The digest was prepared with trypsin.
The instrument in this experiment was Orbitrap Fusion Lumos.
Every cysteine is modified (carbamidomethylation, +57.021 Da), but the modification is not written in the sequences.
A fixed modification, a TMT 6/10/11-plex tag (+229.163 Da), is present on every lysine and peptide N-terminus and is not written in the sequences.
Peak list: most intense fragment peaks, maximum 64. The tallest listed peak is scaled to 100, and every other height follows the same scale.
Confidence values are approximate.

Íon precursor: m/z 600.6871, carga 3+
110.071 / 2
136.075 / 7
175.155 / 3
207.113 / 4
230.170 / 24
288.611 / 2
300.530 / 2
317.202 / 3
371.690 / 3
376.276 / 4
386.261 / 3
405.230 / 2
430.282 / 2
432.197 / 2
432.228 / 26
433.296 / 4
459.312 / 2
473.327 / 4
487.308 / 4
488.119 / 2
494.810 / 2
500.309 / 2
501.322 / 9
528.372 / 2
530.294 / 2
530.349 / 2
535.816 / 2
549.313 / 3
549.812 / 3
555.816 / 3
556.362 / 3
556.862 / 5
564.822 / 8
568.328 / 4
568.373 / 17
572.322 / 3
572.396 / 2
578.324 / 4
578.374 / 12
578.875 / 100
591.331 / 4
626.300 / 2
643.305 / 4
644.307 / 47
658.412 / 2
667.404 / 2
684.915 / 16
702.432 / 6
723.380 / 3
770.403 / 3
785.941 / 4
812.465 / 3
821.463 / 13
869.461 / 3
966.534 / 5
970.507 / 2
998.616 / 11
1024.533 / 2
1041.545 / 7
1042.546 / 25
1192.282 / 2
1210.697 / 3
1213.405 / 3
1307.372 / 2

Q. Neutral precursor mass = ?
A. Result 1799.039 Da; calc: (m/z − 1.00728) × 3.

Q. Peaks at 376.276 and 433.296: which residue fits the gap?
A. They sit 57.020 apart, and that matches glycine (G) (residue mass 57.021).

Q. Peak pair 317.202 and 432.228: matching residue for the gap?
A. Taking the difference yields 115.026, in agreement with aspartate (D), residue mass 115.027.

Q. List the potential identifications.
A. SDPDPKTPAGK, 99%

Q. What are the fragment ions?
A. y1 (376.28); y2 (433.30); y5 (702.43); y6²⁺ (530.35); y7²⁺ (578.88); y9²⁺ (684.92); b1 (317.20); b2 (432.23); b4 (644.31); b6²⁺ (549.81); y3-NH3 (487.31); b4-H2O (626.30); b7-H2O²⁺ (591.33); int(KT) (459.31); int(PKT) (556.36); tag ion (230.17)

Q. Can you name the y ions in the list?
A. y1, y2, y5, y6, y7 and y9.

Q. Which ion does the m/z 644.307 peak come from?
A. The signal at m/z 644.307 corresponds to b4, namely the first 4 residues (SDPD), charge 1+.

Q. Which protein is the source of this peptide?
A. Medium-chain specific acyl-CoA dehydrogenase, mitochondrial (ALDH1A3, A0ABI7Y1A1), residues 267 to 277.

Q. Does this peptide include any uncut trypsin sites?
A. Yes; the enzyme missed 1, after K6.